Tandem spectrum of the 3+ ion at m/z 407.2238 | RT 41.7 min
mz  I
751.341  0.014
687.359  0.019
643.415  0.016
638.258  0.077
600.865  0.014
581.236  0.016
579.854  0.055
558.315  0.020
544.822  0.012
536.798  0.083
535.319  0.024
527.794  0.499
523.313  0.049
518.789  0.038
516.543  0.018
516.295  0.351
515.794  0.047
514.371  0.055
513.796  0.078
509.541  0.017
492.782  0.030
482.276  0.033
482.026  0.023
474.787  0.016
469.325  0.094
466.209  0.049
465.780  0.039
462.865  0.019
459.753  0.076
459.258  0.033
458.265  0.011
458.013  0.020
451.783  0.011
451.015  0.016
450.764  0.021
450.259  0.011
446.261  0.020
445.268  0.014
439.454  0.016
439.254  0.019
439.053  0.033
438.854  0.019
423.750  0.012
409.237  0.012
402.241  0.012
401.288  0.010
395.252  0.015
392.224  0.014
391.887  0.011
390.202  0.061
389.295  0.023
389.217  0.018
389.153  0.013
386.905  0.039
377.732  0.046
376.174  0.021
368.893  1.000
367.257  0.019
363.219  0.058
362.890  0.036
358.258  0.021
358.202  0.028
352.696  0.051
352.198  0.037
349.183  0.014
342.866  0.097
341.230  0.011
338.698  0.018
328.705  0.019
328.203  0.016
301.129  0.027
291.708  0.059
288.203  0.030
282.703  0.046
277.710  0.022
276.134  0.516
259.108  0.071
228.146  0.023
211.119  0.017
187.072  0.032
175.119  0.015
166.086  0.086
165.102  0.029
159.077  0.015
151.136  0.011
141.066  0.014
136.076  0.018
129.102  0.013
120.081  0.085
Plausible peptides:
- ARIKLGDYHF, almost certain, 99%
PTMs: none; Theoretical neutral mass: 1218.6509 Da; Precursor mass error: -1.1 ppm; Intensity explained: 24%; Bonds covered: 7 of 9; Protein's organism: Homo sapiens; Observed mass: 1218.650 Da; Order not fixed by the main ion series: A1-R2, Y8-H9
Peak assignments: 527.794 is b9++, 469.325 is b4, 166.086 is y1, 120.081 is imm. F, 638.258 is y5, 291.708 is b5++, 466.209 is y3, 282.703 is b5-H2O++, 377.732 is b7++, 518.789 is b9-H2O++, 228.146 is b2, 376.174 is y6++, 136.076 is imm. Y, 211.119 is b2-NH3, 581.236 is y4, 751.341 is y6, 341.230 is b3, 450.259 is b8-H2O++

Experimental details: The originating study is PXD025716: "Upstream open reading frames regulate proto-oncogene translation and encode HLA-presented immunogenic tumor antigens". Sample: Homo sapiens. Experimental condition: material: CD34-enriched hematopoietic progenitor cells from mobilized blood; clinical group: benign (no hematological malignancy); extract: HLA class I peptides (W6/32 immunoaffinity); method: nano-LC-MS/MS, Orbitrap Fusion Lumos, CID, positive. No enzymatic digestion preceded the measurement of these peptides. Acquired with CID fragmentation.